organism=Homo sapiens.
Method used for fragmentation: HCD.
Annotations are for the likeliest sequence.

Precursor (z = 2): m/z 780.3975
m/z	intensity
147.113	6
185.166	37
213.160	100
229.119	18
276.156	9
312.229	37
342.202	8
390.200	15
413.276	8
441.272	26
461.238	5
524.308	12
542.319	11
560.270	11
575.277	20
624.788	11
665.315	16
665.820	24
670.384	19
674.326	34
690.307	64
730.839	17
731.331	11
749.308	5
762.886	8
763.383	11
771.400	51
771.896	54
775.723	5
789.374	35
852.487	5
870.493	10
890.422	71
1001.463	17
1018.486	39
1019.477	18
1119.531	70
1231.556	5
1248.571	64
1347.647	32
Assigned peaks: 147.11: y1 +K, 276.16: y2 +E, 390.20: y3 +N, 461.24: y4 +A, 575.28: y5 +N, 690.31: y6 +D, 789.37: y7 +V, 890.42: y8 +T, 1018.49: y9 +Q, 1119.53: y10 +T, 560.27: y10 2+, 1248.57: y11 +E, 624.79: y11 2+, 1347.65: y12 +V, 674.33: y12 2+, 213.16: b2 +VL, 312.23: b3 +V, 441.27: b4 +E, 542.32: b5 +T, 670.38: b6 +Q, 870.49: b8 +TV, 1001.46: y9-NH3, 1231.56: y11-NH3, 665.32: y12-H2O 2+, 665.82: y12-NH3 2+, 524.31: b5-H2O, 852.49: b8-H2O, 185.17: a2, 413.28: a4, 771.40: parent-H2O 2+, 771.90: parent-NH3 2+, 229.12: int VE, 342.20: int LVE
Rank 1: VLVETQTVDNANEK
Probability correct: 0.99
Calculated mass: 1558.7839 Da | Cleavages seen: 12 of 13 | Protein: IQ domain-containing protein F1 (IQCF1, Q8N6M8) | Protein positions: 41-54 | Taxon: Homo sapiens | Neutral mass: 1558.780 Da